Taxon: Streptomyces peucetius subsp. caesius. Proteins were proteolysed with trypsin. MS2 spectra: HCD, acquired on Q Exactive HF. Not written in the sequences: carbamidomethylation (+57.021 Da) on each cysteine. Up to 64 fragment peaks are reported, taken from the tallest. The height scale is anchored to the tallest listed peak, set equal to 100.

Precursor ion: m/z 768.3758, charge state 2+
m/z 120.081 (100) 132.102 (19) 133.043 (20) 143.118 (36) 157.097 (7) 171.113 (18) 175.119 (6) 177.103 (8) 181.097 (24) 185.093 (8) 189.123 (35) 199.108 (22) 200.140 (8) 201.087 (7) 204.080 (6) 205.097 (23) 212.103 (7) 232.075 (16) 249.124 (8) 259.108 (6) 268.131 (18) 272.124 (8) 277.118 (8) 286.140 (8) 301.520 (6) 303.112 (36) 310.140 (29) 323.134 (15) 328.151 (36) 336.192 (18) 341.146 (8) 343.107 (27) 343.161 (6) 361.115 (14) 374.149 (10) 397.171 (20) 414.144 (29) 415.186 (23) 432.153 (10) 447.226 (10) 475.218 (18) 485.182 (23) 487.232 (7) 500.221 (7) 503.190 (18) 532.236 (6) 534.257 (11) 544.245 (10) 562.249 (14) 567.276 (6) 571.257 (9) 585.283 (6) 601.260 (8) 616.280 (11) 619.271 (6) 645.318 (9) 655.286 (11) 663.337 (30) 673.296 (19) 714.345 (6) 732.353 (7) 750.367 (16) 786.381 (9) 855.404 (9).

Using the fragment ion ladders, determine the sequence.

The uncharged mass of the precursor at m/z 768.3758 (2+) is 1534.737 Da.

Series: y; read from: C-terminus; start: water plus a proton (19.018):
y1 132.102: +113.084 = L/I
y2 189.123: +57.021 = G
y3 336.192: +147.069 = F
y? 663.337: +327.145 = an unresolved gap
y? 750.367: +87.030 = S
From the last y ion to the intact peptide (MH+): 785.38 = an unresolved gap

In the b series, reading runs from the N-terminus and begins at a proton (1.007):
b2 201.087: +200.080 = a gap, perhaps A + E
b3 361.115: +160.028 = C(+57.02)
b4 432.153: +71.038 = A
b5 503.190: +71.037 = A
b6 616.280: +113.090 = L/I
b7 673.296: +57.016 = G
b8 786.381: +113.085 = L/I

What the steps support is [200.080 Da]CAALGLS[327.145 Da]FGL; they leave the rest open. L = Leu or Ile.

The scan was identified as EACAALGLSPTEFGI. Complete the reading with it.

200.080 = EA (calculated 200.080)
327.145 = PTE (calculated 327.143)
The whole peptide comes to 1534.734 Da, against 1534.737 measured.

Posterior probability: 0.99
Identified fragments: {"120.08": "Imm-F", "132.10": "y1", "133.04": "Imm-C(cam)", "157.10": "SP-CO internal", "171.11": "y2-H2O", "177.10": "FG-CO internal", "181.10": "PT-H2O internal", "185.09": "SP internal", "189.12": "y2", "199.11": "PT internal", "201.09": "b2", "204.08": "AC-CO internal", "205.10": "FG internal", "232.08": "AC internal", "249.12": "EF-CO internal", "259.11": "EF-H2O internal", "268.13": "SPT-H2O internal", "277.12": "EF internal", "286.14": "SPT internal", "303.11": "ACA internal", "310.14": "PTE-H2O internal", "328.15": "PTE internal", "336.19": "y3", "343.11": "b3-H2O", "361.12": "b3", "374.15": "ACAA internal", "414.14": "b4-H2O", "415.19": "SPTE internal", "432.15": "b4", "447.23": "y4-H2O", "475.22": "PTEF internal", "485.18": "b5-H2O", "503.19": "b5", "532.24": "PTEFG internal", "616.28": "b6", "645.32": "y6-H2O", "655.29": "b7-H2O", "663.34": "y6", "673.30": "b7", "732.35": "y7-H2O", "750.37": "y7", "786.38": "b8", "855.40": "b9-H2O"}